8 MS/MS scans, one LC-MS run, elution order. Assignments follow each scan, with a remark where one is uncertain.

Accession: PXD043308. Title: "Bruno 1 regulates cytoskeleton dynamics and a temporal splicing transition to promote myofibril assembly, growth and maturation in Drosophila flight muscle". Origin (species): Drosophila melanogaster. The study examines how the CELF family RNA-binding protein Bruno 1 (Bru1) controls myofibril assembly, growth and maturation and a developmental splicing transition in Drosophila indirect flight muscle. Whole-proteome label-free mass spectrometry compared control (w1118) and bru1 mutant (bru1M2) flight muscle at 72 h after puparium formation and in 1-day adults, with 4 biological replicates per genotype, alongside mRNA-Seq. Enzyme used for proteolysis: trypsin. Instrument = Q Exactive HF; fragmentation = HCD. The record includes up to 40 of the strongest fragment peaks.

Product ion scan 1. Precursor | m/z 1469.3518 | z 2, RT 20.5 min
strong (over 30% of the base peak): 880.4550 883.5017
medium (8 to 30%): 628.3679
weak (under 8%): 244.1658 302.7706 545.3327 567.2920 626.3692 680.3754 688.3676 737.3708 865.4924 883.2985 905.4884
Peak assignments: none
Sequence: unassigned

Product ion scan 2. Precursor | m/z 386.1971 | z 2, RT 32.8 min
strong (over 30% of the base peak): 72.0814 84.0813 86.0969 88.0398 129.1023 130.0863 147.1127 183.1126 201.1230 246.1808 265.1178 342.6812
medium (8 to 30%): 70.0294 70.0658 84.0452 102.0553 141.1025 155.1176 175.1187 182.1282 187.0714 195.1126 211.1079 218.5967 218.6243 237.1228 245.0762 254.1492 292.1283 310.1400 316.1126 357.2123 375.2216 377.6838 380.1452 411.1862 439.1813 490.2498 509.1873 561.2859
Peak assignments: none
Sequence: unknown

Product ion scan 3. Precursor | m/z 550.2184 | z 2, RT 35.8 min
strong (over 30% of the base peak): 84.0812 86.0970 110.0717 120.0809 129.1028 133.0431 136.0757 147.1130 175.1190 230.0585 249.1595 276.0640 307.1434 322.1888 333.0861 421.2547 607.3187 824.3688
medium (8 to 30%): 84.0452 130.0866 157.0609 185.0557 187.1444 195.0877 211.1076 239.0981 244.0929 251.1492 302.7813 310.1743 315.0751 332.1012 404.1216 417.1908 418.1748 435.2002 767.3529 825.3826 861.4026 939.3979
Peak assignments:
ion	m/z
y1	175.1190
y2	322.1888
y3	421.2547
y5	607.3187
y6	767.3529
y7	824.3688
y8	939.3979
b2	276.0640
b3	333.0861
b3-H2O	315.0751
a1	133.0431
int GC[Carbamidomethyl]GE	404.1216
immonium E-H2O	84.0452
immonium F	120.0809
Sequence: C[Carbamidomethyl]DGC[Carbamidomethyl]GEVFR
Estimated confidence: 99%
Modified residues: carbamidomethylation on C1 and carbamidomethylation on C4
Precursor error: -0.0 ppm
Explained intensity: 43%
Cleavages seen: 7 of 8
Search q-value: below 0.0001
Protein match: Limpet, isoform J (Lmpt, M9MRX0)
Residues whose order the peaks leave open: G5-E6

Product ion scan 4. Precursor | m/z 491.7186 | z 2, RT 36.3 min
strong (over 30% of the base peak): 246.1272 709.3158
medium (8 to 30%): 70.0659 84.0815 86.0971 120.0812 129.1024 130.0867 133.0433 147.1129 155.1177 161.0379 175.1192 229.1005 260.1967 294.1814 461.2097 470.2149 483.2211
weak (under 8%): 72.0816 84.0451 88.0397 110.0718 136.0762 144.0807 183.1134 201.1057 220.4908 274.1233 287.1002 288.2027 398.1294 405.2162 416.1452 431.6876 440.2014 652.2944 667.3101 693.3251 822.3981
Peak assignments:
ion	m/z
y1	147.1129
y6	709.3158
y7	822.3981
b2	274.1233
y1-H2O	129.1024
y1-NH3	130.0867
b4-H2O	470.2149
a1	133.0433
a2	246.1272
immonium V	72.0816
immonium K-NH3	84.0815
immonium L/I	86.0971
immonium D	88.0397
Sequence: C[Carbamidomethyl]LVDTC[Carbamidomethyl]SK
Estimated confidence: 45%

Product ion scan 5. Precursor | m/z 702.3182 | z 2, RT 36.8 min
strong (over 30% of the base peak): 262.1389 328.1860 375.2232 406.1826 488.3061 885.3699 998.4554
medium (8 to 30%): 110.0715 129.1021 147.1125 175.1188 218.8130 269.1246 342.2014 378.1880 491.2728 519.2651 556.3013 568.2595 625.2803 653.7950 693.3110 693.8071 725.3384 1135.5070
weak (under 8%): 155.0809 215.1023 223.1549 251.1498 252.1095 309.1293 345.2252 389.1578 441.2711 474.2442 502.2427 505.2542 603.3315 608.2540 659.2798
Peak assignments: none
Sequence: unknown

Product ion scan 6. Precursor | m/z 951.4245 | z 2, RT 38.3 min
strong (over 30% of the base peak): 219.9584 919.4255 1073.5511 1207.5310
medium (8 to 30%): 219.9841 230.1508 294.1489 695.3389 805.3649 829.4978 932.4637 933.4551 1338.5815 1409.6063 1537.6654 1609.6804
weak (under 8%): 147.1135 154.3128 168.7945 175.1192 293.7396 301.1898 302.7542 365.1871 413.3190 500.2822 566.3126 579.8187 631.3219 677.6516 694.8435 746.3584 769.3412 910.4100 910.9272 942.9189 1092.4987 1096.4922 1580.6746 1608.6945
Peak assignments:
ion	m/z
y1	147.1135
y2	294.1489
y3	365.1871
b9	1092.4987
b10	1207.5310
b11	1338.5815
b12	1409.6063
b13	1537.6654
b13^2	769.3412
b14	1608.6945
y2-CH4SO	230.1508
y3-CH4SO	301.1898
y5-CH4SO	500.2822
y6-CH4SO	631.3219
y7-CH4SO	746.3584
parent-CH4SO^2	919.4255
parent-NH3^2	942.9189
Sequence: LAEQSERYDDMAQAM[Oxidation]K
Estimated confidence: 90%
Modified residues: oxidation on M15
Precursor error: +2.6 ppm
Explained intensity: 51%
Cleavages seen: 7 of 15
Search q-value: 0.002
Protein match: 14-3-3 protein zeta (14-3-3zeta, P29310)
Residues whose order the peaks leave open: L1-D9

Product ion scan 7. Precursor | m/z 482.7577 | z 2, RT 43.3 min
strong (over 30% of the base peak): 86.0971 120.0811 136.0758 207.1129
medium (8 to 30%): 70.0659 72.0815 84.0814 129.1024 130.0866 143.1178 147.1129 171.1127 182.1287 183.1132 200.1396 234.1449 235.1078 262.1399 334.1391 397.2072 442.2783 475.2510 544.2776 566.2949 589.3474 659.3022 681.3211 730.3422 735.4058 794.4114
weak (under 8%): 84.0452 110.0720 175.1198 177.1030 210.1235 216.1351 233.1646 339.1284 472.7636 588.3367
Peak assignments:
ion	m/z
y1	175.1198
y4	566.2949
y5	681.3211
y6	794.4114
b2	171.1127
b5-H2O	544.2776
a2	143.1178
immonium V	72.0815
immonium E-H2O	84.0452
immonium L/I	86.0971
immonium Y	136.0758
Sequence: VALDYVER
Estimated confidence: 65%

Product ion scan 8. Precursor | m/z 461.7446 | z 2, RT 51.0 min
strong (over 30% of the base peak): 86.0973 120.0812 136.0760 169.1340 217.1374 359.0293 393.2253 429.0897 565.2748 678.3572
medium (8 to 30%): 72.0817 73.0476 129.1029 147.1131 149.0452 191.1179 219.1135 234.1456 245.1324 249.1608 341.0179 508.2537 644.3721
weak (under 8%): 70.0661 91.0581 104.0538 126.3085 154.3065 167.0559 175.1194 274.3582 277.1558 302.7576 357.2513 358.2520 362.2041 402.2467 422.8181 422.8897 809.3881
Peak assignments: none
Sequence: none found